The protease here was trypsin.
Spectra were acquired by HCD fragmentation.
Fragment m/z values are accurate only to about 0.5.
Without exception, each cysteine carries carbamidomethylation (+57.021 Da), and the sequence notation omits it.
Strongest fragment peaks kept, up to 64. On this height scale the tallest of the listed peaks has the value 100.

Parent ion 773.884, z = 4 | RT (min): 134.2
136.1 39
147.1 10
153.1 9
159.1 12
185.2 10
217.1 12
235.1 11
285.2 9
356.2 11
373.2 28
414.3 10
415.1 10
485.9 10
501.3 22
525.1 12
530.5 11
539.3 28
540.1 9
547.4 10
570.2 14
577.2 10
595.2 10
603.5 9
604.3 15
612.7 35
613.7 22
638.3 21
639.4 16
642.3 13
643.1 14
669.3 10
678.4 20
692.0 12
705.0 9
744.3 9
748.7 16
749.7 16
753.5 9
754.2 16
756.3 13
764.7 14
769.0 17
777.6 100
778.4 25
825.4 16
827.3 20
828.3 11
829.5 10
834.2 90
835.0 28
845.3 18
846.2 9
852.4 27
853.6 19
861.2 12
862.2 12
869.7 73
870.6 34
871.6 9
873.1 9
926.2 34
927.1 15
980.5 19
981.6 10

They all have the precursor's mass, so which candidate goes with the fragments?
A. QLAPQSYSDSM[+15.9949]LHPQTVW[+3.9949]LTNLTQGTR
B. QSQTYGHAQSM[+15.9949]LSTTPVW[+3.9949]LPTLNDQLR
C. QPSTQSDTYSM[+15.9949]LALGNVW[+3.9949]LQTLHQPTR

Choose C, QPSTQSDTYSM[+15.9949]LALGNVW[+3.9949]LQTLHQPTR. The counts of b and y ions that match are 3 for A, 5 for B and 19 for C.

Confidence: highly likely, 90%
Peak labels:
373.2 → y3
501.3 → y4
638.3 → y5
852.4 → y7
980.5 → y8
547.4 → y9++
692.0 → y11++
777.6 → y13++
834.2 → y14++
869.7 → y15++
926.2 → y16++
414.3 → b4
744.3 → b7
845.3 → b8
356.2 → y3-NH3
136.1 → imm(Y)
846.2 → b8 13C
853.6 → y7 13C
981.6 → y8 13C